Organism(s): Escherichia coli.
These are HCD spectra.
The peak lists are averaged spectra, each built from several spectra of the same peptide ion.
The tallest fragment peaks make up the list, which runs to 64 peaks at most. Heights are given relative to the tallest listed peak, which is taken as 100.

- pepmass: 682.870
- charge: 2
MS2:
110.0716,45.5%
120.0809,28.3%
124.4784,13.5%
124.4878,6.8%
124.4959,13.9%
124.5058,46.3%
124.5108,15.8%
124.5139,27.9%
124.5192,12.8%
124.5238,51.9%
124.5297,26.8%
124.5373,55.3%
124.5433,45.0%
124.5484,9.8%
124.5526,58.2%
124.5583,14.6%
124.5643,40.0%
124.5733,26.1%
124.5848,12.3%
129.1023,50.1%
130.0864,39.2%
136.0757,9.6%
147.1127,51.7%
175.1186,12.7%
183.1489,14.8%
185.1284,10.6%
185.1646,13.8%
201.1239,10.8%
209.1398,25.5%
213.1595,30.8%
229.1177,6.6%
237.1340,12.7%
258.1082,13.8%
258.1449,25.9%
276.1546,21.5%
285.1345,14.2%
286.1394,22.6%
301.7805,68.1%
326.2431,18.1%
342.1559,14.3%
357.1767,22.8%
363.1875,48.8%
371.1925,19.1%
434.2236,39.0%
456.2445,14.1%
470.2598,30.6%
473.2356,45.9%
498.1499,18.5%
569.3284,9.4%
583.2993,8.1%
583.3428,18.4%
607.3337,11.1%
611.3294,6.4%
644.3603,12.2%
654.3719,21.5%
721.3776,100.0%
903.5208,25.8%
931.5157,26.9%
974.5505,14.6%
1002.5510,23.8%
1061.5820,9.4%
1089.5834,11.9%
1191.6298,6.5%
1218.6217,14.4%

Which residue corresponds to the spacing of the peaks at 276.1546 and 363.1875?
Between the peaks lies a gap of 87.0329, matching serine (S), for which the residue mass is 87.0320.

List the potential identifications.
RVGFFNPIASEK, probability 99%

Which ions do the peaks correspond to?
F immonium: 120.0809
y1-H2O: 129.1023
y1-NH3: 130.0864
y1: 147.1127
y2-H2O: 258.1449
y2: 276.1546
y3: 363.1875
y7-NH3++: 371.1925
y4: 434.2236
b5: 607.3337
y6: 644.3603
b6: 721.3776
a8: 903.5208
b8: 931.5157
a9: 974.5505
b9: 1002.5510
a10: 1061.5820
b10: 1089.5834
b11: 1218.6217